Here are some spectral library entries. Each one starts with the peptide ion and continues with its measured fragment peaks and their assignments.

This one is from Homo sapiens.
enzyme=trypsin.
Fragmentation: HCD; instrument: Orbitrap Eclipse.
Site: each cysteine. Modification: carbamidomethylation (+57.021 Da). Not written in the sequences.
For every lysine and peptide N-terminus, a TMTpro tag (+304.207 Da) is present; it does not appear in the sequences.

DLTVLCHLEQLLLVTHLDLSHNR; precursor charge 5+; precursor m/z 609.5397
* Mz:110.071 | RelativeIntensity:100.0 | assignment:imm(H)
* Mz:120.081 | RelativeIntensity:12.6
* Mz:175.119 | RelativeIntensity:15.0 | assignment:y1
* Mz:181.556 | RelativeIntensity:14.0
* Mz:181.563 | RelativeIntensity:41.3
* Mz:185.165 | RelativeIntensity:19.2
* Mz:195.087 | RelativeIntensity:9.2
* Mz:199.180 | RelativeIntensity:15.5 | assignment:internal LL-CO
* Mz:223.155 | RelativeIntensity:20.7 | assignment:internal HL-CO
* Mz:227.175 | RelativeIntensity:14.0 | assignment:internal LL
* Mz:239.114 | RelativeIntensity:28.6 | assignment:internal TH
* Mz:251.150 | RelativeIntensity:22.7 | assignment:internal HL
* Mz:289.162 | RelativeIntensity:9.7 | assignment:y2
* Mz:298.097 | RelativeIntensity:12.8 | assignment:internal CH
* Mz:312.712 | RelativeIntensity:9.3
* Mz:320.172 | RelativeIntensity:11.5
* Mz:326.709 | RelativeIntensity:56.9
* Mz:331.180 | RelativeIntensity:24.9
* Mz:352.198 | RelativeIntensity:9.1 | assignment:internal THL
* Mz:355.180 | RelativeIntensity:17.7
* Mz:371.191 | RelativeIntensity:9.3 | assignment:internal LEQ
* Mz:376.243 | RelativeIntensity:43.0
* Mz:411.181 | RelativeIntensity:16.4 | assignment:internal LCH
* Mz:418.299 | RelativeIntensity:18.9
* Mz:420.242 | RelativeIntensity:84.7 | assignment:b1
* Mz:426.220 | RelativeIntensity:18.6 | assignment:y3
* Mz:432.785 | RelativeIntensity:22.4
* Mz:451.320 | RelativeIntensity:22.6
* Mz:496.257 | RelativeIntensity:28.2 | assignment:y8^2
* Mz:505.332 | RelativeIntensity:9.8 | assignment:a2
* Mz:508.251 | RelativeIntensity:8.9 | assignment:internal HLEQ
* Mz:513.253 | RelativeIntensity:22.8 | assignment:y4
* Mz:515.352 | RelativeIntensity:12.3
* Mz:533.326 | RelativeIntensity:54.2 | assignment:b2
* Mz:535.822 | RelativeIntensity:11.4
* Mz:540.223 | RelativeIntensity:10.7 | assignment:internal CHLE
* Mz:546.780 | RelativeIntensity:18.0 | assignment:y9^2
* Mz:558.314 | RelativeIntensity:14.1
* Mz:565.363 | RelativeIntensity:10.4
* Mz:572.312 | RelativeIntensity:32.0 | assignment:b7^2
* Mz:590.348 | RelativeIntensity:9.2
* Mz:596.315 | RelativeIntensity:14.7 | assignment:y10^2
* Mz:616.363 | RelativeIntensity:34.3 | assignment:b3-H2O
* Mz:626.337 | RelativeIntensity:68.3 | assignment:y5
* Mz:628.854 | RelativeIntensity:24.3 | assignment:b8^2
* Mz:634.374 | RelativeIntensity:47.3 | assignment:b3
* Mz:652.857 | RelativeIntensity:20.4 | assignment:y11^2
* Mz:653.308 | RelativeIntensity:12.5
* Mz:668.282 | RelativeIntensity:8.9
* Mz:679.377 | RelativeIntensity:9.5
* Mz:693.375 | RelativeIntensity:52.8 | assignment:b9^2
* Mz:701.888 | RelativeIntensity:20.1
* Mz:733.442 | RelativeIntensity:41.2 | assignment:b4
* Mz:741.364 | RelativeIntensity:88.5 | assignment:y6
* Mz:757.404 | RelativeIntensity:62.9 | assignment:b10^2
* Mz:781.366 | RelativeIntensity:16.3
* Mz:813.946 | RelativeIntensity:20.8 | assignment:b11^2
* Mz:846.526 | RelativeIntensity:32.4 | assignment:b5
* Mz:854.447 | RelativeIntensity:94.5 | assignment:y7
* Mz:991.507 | RelativeIntensity:35.1 | assignment:y8
* Mz:1006.556 | RelativeIntensity:46.4 | assignment:b6
* Mz:1092.552 | RelativeIntensity:38.8 | assignment:y9
* Mz:1191.621 | RelativeIntensity:17.1 | assignment:y10
* Mz:1304.705 | RelativeIntensity:10.0 | assignment:y11
Reliability: 99%

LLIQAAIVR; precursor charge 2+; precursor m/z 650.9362
* Mz:158.092 | RelativeIntensity:6.6 | assignment:y1-NH3
* Mz:175.119 | RelativeIntensity:41.2 | assignment:y1
* Mz:181.561 | RelativeIntensity:16.6
* Mz:197.128 | RelativeIntensity:8.4
* Mz:200.103 | RelativeIntensity:6.3
* Mz:227.175 | RelativeIntensity:4.0
* Mz:230.170 | RelativeIntensity:8.9
* Mz:240.170 | RelativeIntensity:3.2
* Mz:242.149 | RelativeIntensity:5.8
* Mz:257.161 | RelativeIntensity:14.6 | assignment:y2-NH3
* Mz:271.140 | RelativeIntensity:5.1 | assignment:internal QAA
* Mz:274.187 | RelativeIntensity:9.5 | assignment:y2
* Mz:305.214 | RelativeIntensity:13.2 | assignment:cleaved tag
* Mz:322.737 | RelativeIntensity:9.3
* Mz:331.180 | RelativeIntensity:13.8
* Mz:355.180 | RelativeIntensity:12.6
* Mz:355.233 | RelativeIntensity:6.6 | assignment:internal LIQ
* Mz:367.197 | RelativeIntensity:4.4
* Mz:369.250 | RelativeIntensity:3.5
* Mz:370.245 | RelativeIntensity:4.6 | assignment:y3-NH3
* Mz:384.224 | RelativeIntensity:9.0 | assignment:internal IQAA
* Mz:386.766 | RelativeIntensity:13.3
* Mz:390.303 | RelativeIntensity:14.2 | assignment:a1
* Mz:418.299 | RelativeIntensity:28.6 | assignment:b1
* Mz:422.285 | RelativeIntensity:10.1
* Mz:426.271 | RelativeIntensity:4.7 | assignment:internal LIQA
* Mz:451.320 | RelativeIntensity:8.3
* Mz:458.308 | RelativeIntensity:4.9 | assignment:y4
* Mz:497.308 | RelativeIntensity:11.6
* Mz:529.346 | RelativeIntensity:6.9 | assignment:y5
* Mz:531.383 | RelativeIntensity:40.8 | assignment:b2
* Mz:564.405 | RelativeIntensity:4.3
* Mz:610.391 | RelativeIntensity:3.7
* Mz:640.378 | RelativeIntensity:8.2 | assignment:y6-NH3
* Mz:644.467 | RelativeIntensity:30.3 | assignment:b3
* Mz:657.404 | RelativeIntensity:9.1 | assignment:y6
* Mz:753.463 | RelativeIntensity:3.3 | assignment:y7-NH3
* Mz:759.483 | RelativeIntensity:3.9
* Mz:770.487 | RelativeIntensity:18.0 | assignment:y7
* Mz:772.525 | RelativeIntensity:16.8 | assignment:b4
* Mz:843.562 | RelativeIntensity:18.5 | assignment:b5
* Mz:866.543 | RelativeIntensity:3.5 | assignment:y8-NH3
* Mz:883.571 | RelativeIntensity:28.9 | assignment:y8
* Mz:914.599 | RelativeIntensity:28.4 | assignment:b6
* Mz:996.655 | RelativeIntensity:9.4
* Mz:1027.686 | RelativeIntensity:4.1 | assignment:b7
* Mz:1050.666 | RelativeIntensity:3.3
* Mz:1068.687 | RelativeIntensity:5.0
* Mz:1071.698 | RelativeIntensity:15.2
* Mz:1121.705 | RelativeIntensity:5.3
* Mz:1122.700 | RelativeIntensity:13.5
* Mz:1125.710 | RelativeIntensity:5.9
* Mz:1127.714 | RelativeIntensity:7.0
* Mz:1128.718 | RelativeIntensity:12.5
* Mz:1138.729 | RelativeIntensity:31.7
* Mz:1139.725 | RelativeIntensity:100.0
* Mz:1143.735 | RelativeIntensity:66.9
* Mz:1144.739 | RelativeIntensity:67.7
* Mz:1145.743 | RelativeIntensity:95.6
* Mz:1167.720 | RelativeIntensity:3.6
* Mz:1168.720 | RelativeIntensity:3.8
* Mz:1169.724 | RelativeIntensity:4.5
* Mz:1172.734 | RelativeIntensity:4.3
* Mz:1173.738 | RelativeIntensity:4.8
Reliability: 99%

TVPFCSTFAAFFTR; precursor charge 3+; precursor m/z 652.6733
* Mz:116.016 | RelativeIntensity:2.1
* Mz:120.081 | RelativeIntensity:26.0 | assignment:imm(F)
* Mz:158.092 | RelativeIntensity:3.6 | assignment:y1-NH3
* Mz:171.076 | RelativeIntensity:2.1
* Mz:175.119 | RelativeIntensity:10.9 | assignment:y1
* Mz:181.559 | RelativeIntensity:9.9
* Mz:181.565 | RelativeIntensity:1.8
* Mz:191.118 | RelativeIntensity:3.9 | assignment:internal FA-CO
* Mz:197.128 | RelativeIntensity:3.0 | assignment:internal VP
* Mz:217.133 | RelativeIntensity:10.3 | assignment:internal PF-CO
* Mz:219.113 | RelativeIntensity:5.8 | assignment:internal FA
* Mz:221.128 | RelativeIntensity:5.0 | assignment:internal TF-CO
* Mz:245.128 | RelativeIntensity:8.9 | assignment:internal PF
* Mz:249.123 | RelativeIntensity:5.2 | assignment:internal TF
* Mz:259.140 | RelativeIntensity:6.6 | assignment:y2-NH3
* Mz:262.155 | RelativeIntensity:2.4
* Mz:267.149 | RelativeIntensity:2.4 | assignment:internal FF-CO
* Mz:276.166 | RelativeIntensity:4.1 | assignment:y2
* Mz:290.150 | RelativeIntensity:6.4 | assignment:internal FAA
* Mz:295.144 | RelativeIntensity:2.0 | assignment:internal FF
* Mz:301.695 | RelativeIntensity:8.1
* Mz:305.214 | RelativeIntensity:2.9 | assignment:cleaved tag
* Mz:313.096 | RelativeIntensity:3.0
* Mz:314.150 | RelativeIntensity:5.9
* Mz:318.145 | RelativeIntensity:2.0
* Mz:331.107 | RelativeIntensity:2.7
* Mz:331.179 | RelativeIntensity:5.0
* Mz:355.179 | RelativeIntensity:3.0
* Mz:362.236 | RelativeIntensity:3.5
* Mz:377.164 | RelativeIntensity:2.6
* Mz:378.267 | RelativeIntensity:3.6 | assignment:a1
* Mz:383.171 | RelativeIntensity:2.7
* Mz:388.251 | RelativeIntensity:5.7
* Mz:405.159 | RelativeIntensity:3.5 | assignment:internal PFC
* Mz:406.208 | RelativeIntensity:5.8 | assignment:y3-NH3
* Mz:406.262 | RelativeIntensity:31.3 | assignment:b1
* Mz:418.298 | RelativeIntensity:1.8
* Mz:423.235 | RelativeIntensity:5.3 | assignment:y3
* Mz:442.209 | RelativeIntensity:1.8
* Mz:461.304 | RelativeIntensity:3.5
* Mz:477.335 | RelativeIntensity:10.2 | assignment:a2
* Mz:487.320 | RelativeIntensity:13.0 | assignment:b2-H2O
* Mz:504.328 | RelativeIntensity:2.5
* Mz:505.330 | RelativeIntensity:100.0 | assignment:b2
* Mz:553.277 | RelativeIntensity:2.2 | assignment:y4-NH3
* Mz:570.303 | RelativeIntensity:9.5 | assignment:y4
* Mz:602.383 | RelativeIntensity:2.0 | assignment:b3
* Mz:641.340 | RelativeIntensity:16.5 | assignment:y5
* Mz:712.377 | RelativeIntensity:24.6 | assignment:y6
* Mz:721.457 | RelativeIntensity:8.2 | assignment:a4
* Mz:749.451 | RelativeIntensity:24.6 | assignment:b4
* Mz:818.473 | RelativeIntensity:2.5
* Mz:859.445 | RelativeIntensity:14.6 | assignment:y7
* Mz:860.448 | RelativeIntensity:16.2 | assignment:y7 isotope
* Mz:909.483 | RelativeIntensity:2.5 | assignment:b5
* Mz:960.492 | RelativeIntensity:6.3 | assignment:y8
* Mz:961.495 | RelativeIntensity:7.9
* Mz:1011.502 | RelativeIntensity:2.0
* Mz:1012.505 | RelativeIntensity:3.9
* Mz:1047.524 | RelativeIntensity:9.4 | assignment:y9
* Mz:1048.527 | RelativeIntensity:13.5
* Mz:1080.553 | RelativeIntensity:2.3
* Mz:1207.553 | RelativeIntensity:2.9 | assignment:y10
* Mz:1208.556 | RelativeIntensity:7.2
Reliability: 99%